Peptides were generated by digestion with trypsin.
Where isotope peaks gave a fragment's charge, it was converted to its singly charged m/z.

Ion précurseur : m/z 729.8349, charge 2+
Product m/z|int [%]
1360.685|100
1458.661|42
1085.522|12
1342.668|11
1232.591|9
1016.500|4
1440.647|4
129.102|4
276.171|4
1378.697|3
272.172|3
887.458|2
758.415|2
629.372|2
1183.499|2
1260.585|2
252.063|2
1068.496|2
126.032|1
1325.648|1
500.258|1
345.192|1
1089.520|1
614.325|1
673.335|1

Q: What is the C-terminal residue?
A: Arginine, symbol R.

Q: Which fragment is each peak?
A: 272.172 is y(2), 276.171 is b(2), 345.192 is b(3)-H3PO4, 629.372 is y(5), 758.415 is y(6), 887.458 is y(7), 1016.500 is y(8), 1085.522 is y(9)-H3PO4, 1089.520 is b(9)-H3PO4, 1183.499 is y(9), 1232.591 is y(10)-H3PO4, 1458.661 is p

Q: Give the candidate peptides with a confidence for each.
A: KFS[Phospho]EEETQKPR (very strong, 99%)

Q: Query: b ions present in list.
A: b2.